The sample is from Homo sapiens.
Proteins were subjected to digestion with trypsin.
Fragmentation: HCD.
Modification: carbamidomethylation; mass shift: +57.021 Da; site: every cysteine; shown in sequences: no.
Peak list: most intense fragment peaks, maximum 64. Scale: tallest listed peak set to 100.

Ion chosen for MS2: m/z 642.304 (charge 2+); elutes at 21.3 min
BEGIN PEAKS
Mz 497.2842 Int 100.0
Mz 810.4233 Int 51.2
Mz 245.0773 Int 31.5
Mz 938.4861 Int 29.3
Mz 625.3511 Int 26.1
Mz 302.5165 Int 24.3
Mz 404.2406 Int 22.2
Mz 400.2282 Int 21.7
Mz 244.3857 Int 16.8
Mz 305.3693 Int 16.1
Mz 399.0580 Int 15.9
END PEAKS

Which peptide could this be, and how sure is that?
DETQGQQPPQR [99%]

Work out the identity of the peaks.
m/z 497.2842: y4
m/z 810.4233: y7
m/z 245.0773: b2
m/z 938.4861: y8
m/z 625.3511: y5
m/z 400.2282: y3

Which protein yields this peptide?
Y-box-binding protein 1 (YBX1, P67809), residues 269 to 279.